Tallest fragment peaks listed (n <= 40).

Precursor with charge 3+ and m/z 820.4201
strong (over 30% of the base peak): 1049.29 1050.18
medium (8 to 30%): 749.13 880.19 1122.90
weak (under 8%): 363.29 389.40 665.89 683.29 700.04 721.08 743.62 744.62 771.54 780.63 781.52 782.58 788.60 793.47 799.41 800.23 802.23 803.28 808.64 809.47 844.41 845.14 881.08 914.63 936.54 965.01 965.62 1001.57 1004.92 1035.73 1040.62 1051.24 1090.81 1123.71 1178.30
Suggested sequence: NTM(ox)PAGIAGADDEKASGIELIITR
Confidence: 99%
Other possibilities: none
Modified residues: oxidation on M3; Theoretical neutral mass: 2458.2374 Da; Precursor error: +0.5 ppm; Matched intensity: 55%; Cleavages seen: 9 of 23; Precursor neutral mass: 2458.238 Da; Residues whose order the peaks leave open: P4-A5, G9-A10, D11-A15, S16-R24
Marked peaks: y22+++ at 749.13, y14++ at 780.63, y23+++ at 782.58, y16++ at 844.41, y17++ at 880.19, y18++ at 936.54, y19++ at 965.01, y9 at 1001.57, y21++ at 1049.29, y22++ at 1122.90

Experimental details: Organisms in this study: Bathymodiolus thermophilus and Bathymodiolus azoricus. The sample: material: gill tissue. Cleavage enzyme: trypsin. Fragment masses are of low resolution, good to about 0.5 m/z.